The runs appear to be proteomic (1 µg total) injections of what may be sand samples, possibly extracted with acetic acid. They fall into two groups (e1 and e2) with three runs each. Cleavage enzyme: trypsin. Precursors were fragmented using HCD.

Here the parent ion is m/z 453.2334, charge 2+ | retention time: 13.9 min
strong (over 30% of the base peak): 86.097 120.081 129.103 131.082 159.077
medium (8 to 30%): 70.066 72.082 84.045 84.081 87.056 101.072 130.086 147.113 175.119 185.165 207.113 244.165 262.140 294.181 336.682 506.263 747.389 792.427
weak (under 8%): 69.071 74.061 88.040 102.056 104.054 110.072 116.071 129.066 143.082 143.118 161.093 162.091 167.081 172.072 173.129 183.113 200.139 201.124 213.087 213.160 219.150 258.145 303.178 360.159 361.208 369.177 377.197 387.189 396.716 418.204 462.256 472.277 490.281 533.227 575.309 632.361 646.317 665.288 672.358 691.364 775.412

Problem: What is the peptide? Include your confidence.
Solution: {"SADGLTVDK": "99%"}

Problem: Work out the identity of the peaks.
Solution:
- 72.082: imm(V)
- 74.061: imm(T)
- 84.081: imm(K-NH3)
- 86.097: imm(L/I)
- 88.040: imm(D)
- 129.103: y1-H2O
- 130.086: y1-NH3
- 131.082: a2
- 147.113: y1
- 159.077: b2
- 262.140: y2
- 361.208: y3
- 387.189: int(DGLT)
- 462.256: y4
- 632.361: y6
- 747.389: y7

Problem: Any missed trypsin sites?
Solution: No missed cleavages.

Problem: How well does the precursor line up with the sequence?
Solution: Compared with the calculated m/z (453.2324), the error amounts to +2.3 ppm.

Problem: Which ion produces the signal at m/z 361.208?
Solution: The m/z 361.208 peak is y3, meaning the last 3 residues (VDK), charge 1+.